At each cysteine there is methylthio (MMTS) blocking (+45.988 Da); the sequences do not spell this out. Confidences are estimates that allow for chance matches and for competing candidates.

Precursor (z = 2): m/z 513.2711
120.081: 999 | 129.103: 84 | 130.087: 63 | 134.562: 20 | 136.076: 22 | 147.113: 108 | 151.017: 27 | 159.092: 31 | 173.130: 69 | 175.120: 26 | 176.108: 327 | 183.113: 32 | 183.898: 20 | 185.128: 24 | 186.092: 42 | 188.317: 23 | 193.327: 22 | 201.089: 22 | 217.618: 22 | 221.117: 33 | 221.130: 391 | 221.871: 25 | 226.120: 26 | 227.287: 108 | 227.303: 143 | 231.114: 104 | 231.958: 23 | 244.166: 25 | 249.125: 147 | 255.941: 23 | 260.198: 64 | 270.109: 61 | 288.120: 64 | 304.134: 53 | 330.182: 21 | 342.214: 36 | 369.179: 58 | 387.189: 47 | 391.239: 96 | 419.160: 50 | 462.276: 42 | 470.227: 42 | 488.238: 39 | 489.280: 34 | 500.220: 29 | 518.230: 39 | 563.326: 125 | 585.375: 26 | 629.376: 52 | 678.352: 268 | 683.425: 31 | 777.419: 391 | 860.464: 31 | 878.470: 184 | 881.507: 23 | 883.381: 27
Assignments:
  147.11 y1
  260.20 y2
  391.24 y3
  462.28 y4
  563.33 y5
  678.35 y6
  777.42 y7
  878.47 y8
  249.13 b2
  129.10 y1-H2O
  130.09 y1-NH3
  860.46 y8-H2O
  231.11 b2-H2O
  330.18 b3-H2O
  221.13 a2
  270.11 internal-DTA-H2O
  288.12 internal-DTA
  304.13 internal-TAM
  387.19 internal-VDTA
  419.16 internal-DTAM
  120.08 immonium F
Rank 1: FTVDTAMLK, probability 99%
Mods: none | Chemical formula: C46H76N10O14S | Precursor mass error: +1.3 ppm | Intensity explained: 68% | Residues the ladder does not order: none

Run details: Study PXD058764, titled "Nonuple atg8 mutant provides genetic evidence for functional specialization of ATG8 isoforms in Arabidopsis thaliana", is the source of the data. The analysed material came from Arabidopsis thaliana. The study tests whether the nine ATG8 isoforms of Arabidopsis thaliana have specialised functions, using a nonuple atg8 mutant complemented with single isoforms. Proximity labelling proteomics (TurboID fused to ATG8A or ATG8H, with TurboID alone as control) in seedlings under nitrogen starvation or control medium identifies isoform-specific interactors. Experimental condition: strain: Col-0; material: seedlings, 7-day-old; extract: streptavidin pull-down of biotinylated proteins, on-bead trypsin digest. Digest: trypsin. How were the spectra acquired? On Orbitrap Exploris 480, using HCD.